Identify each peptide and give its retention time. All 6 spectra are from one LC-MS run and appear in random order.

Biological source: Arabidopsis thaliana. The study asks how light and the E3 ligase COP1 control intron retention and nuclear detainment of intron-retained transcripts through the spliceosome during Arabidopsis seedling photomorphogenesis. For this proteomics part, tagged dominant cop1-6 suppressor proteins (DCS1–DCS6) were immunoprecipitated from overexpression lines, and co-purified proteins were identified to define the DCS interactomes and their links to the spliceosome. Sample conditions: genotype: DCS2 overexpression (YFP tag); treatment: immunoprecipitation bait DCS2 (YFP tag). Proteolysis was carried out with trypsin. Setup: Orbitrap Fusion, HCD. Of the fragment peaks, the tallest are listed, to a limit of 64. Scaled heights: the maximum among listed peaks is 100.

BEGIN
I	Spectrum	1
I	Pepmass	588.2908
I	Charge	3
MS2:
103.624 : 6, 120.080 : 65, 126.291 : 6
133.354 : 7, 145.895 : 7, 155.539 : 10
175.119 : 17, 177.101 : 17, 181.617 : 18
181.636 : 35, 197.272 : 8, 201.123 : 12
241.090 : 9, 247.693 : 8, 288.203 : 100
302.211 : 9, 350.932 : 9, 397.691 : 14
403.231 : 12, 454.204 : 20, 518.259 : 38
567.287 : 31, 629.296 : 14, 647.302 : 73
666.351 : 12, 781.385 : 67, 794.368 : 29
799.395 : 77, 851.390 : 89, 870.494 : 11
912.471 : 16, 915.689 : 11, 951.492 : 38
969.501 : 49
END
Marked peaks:
y1 +R: 175.119
y2 +I: 288.203
y3 +D: 403.231
y4 +D: 518.259
y5 +E: 647.302
y6 +F: 794.368
y6^2: 397.691
y7 +G: 851.390
b7: 799.395
b9 +LG: 969.501
y5-H2O: 629.296
b4-H2O: 454.204
b5-H2O: 567.287
b6-H2O: 666.351
b7-H2O: 781.385
b9-H2O: 951.492
imm(F): 120.080
Sequence: EADRLVDLGFEDDIR
Assignment confidence: confident
Recorded at 88.5 min

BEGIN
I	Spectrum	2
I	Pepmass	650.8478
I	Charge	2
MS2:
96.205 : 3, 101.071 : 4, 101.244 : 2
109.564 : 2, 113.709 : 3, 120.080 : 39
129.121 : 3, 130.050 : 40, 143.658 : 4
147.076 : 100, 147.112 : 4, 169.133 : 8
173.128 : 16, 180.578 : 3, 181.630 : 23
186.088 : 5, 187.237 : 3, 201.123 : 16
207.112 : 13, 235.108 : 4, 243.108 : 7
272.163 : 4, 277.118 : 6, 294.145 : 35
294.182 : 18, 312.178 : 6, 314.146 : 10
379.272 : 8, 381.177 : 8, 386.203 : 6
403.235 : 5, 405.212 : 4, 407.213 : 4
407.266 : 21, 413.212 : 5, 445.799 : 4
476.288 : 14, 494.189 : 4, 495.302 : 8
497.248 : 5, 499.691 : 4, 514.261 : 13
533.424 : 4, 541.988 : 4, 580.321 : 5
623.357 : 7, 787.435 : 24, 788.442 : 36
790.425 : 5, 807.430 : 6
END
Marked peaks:
y1 +Q: 147.076
y2 +F: 294.145
y3 +S: 381.177
y7: 787.435
b2 +TV: 201.123
b3 +A: 272.163
b4 +N: 386.203
b5 +Q: 514.261
b8 +PPV: 807.430
y1-NH3: 130.050
y2-NH3: 277.118
a2: 173.128
internal AN: 186.088
internal SF-CO: 207.112
internal SF: 235.108
internal NQ: 243.108
internal PPV: 294.182
internal ANQ: 314.146
internal PPVI: 407.266
internal VANQ: 413.212
imm(Q): 101.071
imm(F): 120.080
Sequence: TVANQPPVISFQ
Assignment confidence: confident
Recorded at 83.6 min

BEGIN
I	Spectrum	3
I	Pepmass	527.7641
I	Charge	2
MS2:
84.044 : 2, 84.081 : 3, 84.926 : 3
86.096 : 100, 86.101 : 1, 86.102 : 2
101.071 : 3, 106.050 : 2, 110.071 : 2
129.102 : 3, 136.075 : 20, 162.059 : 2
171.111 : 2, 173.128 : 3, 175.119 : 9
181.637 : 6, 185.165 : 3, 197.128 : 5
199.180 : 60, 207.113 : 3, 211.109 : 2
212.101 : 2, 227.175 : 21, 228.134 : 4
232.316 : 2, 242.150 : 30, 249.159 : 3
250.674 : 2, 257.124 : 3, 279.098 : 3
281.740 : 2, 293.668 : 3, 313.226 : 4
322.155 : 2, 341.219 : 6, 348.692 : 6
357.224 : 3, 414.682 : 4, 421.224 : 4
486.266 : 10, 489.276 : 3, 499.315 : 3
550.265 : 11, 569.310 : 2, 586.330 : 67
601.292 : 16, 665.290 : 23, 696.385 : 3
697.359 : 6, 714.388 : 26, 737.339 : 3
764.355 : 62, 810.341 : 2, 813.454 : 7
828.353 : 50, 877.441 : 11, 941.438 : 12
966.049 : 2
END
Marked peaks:
y1 +R: 175.119
y2 +M[Oxidation]: 322.155
y3 +V: 421.224
y4 +E: 550.265
y5 +D: 665.290
y6 +Y: 828.353
y6^2: 414.682
y7 +L: 941.438
b2 +IL: 227.175
y3-CH4SO: 357.224
y4-CH4SO: 486.266
y5-CH4SO: 601.292
y6-CH4SO: 764.355
y6-H2O: 810.341
y7-CH4SO: 877.441
a2: 199.180
internal YD: 279.098
imm(E-H2O): 84.044
imm(L/I): 86.096
imm(Y): 136.075
Sequence: ILYDEVM[Oxidation]R
Assignment confidence: confident
Recorded at 44.3 min

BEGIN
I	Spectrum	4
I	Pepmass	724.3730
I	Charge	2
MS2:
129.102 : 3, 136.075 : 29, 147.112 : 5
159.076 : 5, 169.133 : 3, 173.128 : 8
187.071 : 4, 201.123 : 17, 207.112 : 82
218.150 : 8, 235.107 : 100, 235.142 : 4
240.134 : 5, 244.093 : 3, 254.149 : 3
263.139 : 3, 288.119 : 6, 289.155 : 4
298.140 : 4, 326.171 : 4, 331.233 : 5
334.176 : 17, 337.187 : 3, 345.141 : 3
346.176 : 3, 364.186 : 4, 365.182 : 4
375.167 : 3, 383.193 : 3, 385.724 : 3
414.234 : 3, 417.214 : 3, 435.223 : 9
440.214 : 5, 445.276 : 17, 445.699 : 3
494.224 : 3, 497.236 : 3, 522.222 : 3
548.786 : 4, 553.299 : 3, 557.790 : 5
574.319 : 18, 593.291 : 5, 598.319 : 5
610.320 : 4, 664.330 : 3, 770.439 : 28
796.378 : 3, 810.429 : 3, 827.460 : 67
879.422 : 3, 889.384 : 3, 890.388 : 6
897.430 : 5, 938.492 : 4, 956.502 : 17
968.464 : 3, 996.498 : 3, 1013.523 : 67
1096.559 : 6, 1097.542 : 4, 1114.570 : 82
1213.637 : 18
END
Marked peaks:
y1 +K: 147.112
y2 +A: 218.150
y3 +L: 331.233
y4 +N: 445.276
y5 +E: 574.319
y7 +PV: 770.439
y7^2: 385.724
y8 +G: 827.460
y8^2: 414.234
y9 +E: 956.502
y10 +G: 1013.523
y11 +T: 1114.570
y11^2: 557.790
y12 +V: 1213.637
b2 +AY: 235.107
b3 +V: 334.176
b4 +T: 435.223
y1-H2O: 129.102
y2-NH3: 201.123
y8-NH3: 810.429
y9-H2O: 938.492
y10-NH3: 996.498
y11-H2O: 1096.559
y11-NH3: 1097.542
y11-H2O^2: 548.786
y12-H2O^2: 598.319
b4-H2O: 417.214
a2: 207.112
internal TG: 159.076
internal GE: 187.071
internal YV-CO: 235.142
internal EN: 244.093
internal GPV: 254.149
internal YV: 263.139
internal TGE: 288.119
internal PVE: 326.171
internal TGEG: 345.141
internal YVT-H2O: 346.176
internal YVT: 364.186
internal EGPV: 383.193
internal PVEN: 440.214
internal PVENL: 553.299
imm(Y): 136.075
Sequence: AYVTGEGPVENLAK
Assignment confidence: confident
Recorded at 57.3 min

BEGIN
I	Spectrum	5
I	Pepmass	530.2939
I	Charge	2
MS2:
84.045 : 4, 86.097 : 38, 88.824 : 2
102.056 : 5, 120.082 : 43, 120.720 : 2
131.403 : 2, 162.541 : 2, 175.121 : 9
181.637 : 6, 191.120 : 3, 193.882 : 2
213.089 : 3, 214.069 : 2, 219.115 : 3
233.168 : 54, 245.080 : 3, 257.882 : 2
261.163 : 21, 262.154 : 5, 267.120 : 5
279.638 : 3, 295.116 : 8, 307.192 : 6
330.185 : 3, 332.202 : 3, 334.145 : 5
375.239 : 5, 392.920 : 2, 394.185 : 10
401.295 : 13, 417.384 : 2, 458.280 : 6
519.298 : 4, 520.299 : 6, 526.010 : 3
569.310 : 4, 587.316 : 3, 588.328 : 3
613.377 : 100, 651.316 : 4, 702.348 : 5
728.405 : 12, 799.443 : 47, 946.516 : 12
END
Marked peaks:
y1 +R: 175.121
y3 +II: 401.295
y5 +PD: 613.377
y5^2: 307.192
y6 +D: 728.405
y7 +A: 799.443
y8 +F: 946.516
b2 +LF: 261.163
b3 +A: 332.202
a2: 233.168
internal FA-CO: 191.120
internal DP: 213.089
internal FA: 219.115
internal FAD: 334.145
imm(L/I): 86.097
imm(F): 120.082
Sequence: LFADPDIIR
Assignment confidence: confident
Recorded at 77.0 min

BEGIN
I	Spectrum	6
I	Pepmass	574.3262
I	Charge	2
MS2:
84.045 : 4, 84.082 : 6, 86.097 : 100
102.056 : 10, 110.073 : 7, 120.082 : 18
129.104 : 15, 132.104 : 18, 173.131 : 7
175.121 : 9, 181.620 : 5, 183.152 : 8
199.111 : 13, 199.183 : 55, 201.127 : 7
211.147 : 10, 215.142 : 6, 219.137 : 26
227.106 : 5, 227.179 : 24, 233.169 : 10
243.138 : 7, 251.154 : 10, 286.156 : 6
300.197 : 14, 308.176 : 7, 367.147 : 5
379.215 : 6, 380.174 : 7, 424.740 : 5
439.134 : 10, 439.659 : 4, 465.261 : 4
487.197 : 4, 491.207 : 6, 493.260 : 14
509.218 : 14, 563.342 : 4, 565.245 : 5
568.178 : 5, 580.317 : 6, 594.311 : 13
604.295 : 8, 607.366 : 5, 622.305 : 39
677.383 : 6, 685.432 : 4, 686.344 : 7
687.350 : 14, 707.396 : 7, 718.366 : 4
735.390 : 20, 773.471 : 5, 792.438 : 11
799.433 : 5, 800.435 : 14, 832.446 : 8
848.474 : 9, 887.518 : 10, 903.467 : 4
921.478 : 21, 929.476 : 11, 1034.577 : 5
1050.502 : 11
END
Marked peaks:
y3 +PLA: 300.197
y6 +GHL: 607.366
y8 +NA: 792.438
y9 +E: 921.478
y10 +L: 1034.577
b2 +IL: 227.179
b7: 735.390
b8 +L: 848.474
b8^2: 424.740
y9-H2O: 903.467
b6-H2O: 580.317
b7-NH3: 718.366
a2: 199.183
a7: 707.396
internal GHL: 308.176
internal AGHL: 379.215
internal NAGH: 380.174
imm(E-H2O): 84.045
imm(L/I): 86.097
imm(E): 102.056
imm(H): 110.073
Sequence: ILENAGHLPLA
Assignment confidence: confident
Recorded at 71.9 min